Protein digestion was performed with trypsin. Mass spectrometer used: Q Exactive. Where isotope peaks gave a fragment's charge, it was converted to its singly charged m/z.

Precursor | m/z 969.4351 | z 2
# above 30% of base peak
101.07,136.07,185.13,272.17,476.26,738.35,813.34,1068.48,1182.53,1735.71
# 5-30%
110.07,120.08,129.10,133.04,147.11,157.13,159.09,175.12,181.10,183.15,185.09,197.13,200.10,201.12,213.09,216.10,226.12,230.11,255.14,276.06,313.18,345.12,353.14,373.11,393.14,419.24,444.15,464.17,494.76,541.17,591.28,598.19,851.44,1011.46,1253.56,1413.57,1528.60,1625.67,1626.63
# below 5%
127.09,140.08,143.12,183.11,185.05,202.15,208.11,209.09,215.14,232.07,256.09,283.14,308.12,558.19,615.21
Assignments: 101.07 = Imm-Q; 120.08 = Imm-F; 133.04 = Imm-C(cam); 157.13 = a2; 175.12 = y1; 185.09 = internal PD-CO; 185.13 = b2; 200.10 = internal AQ; 213.09 = internal PD; 226.12 = internal QP; 232.07 = internal C[Carbamidomethyl]A; 255.14 = y2-NH3; 272.17 = y2; 276.06 = internal DC[Carbamidomethyl]; 313.18 = b3; 373.11 = internal PDC[Carbamidomethyl]; 419.24 = y3; 444.15 = internal PDC[Carbamidomethyl]A; 476.26 = y4; 558.19 = internal PDC[Carbamidomethyl]AN; 591.28 = y5; 615.21 = internal PDC[Carbamidomethyl]ANG; 738.35 = y6; 813.34 = y14^2; 851.44 = y7; 1011.46 = y8; 1068.48 = y9; 1182.53 = y10; 1253.56 = y11; 1625.67 = y14; 1735.71 = y15-H2O
Hits:
  IAQPDC[Carbamidomethyl]ANGC[Carbamidomethyl]IFDGFPR 99%
Formula: C83H124N24O26S2
Calculated monoisotopic mass: 1936.8560 Da
Precursor error: -0.2 ppm
Bond coverage: 13 of 16
Measured neutral mass: 1936.856 Da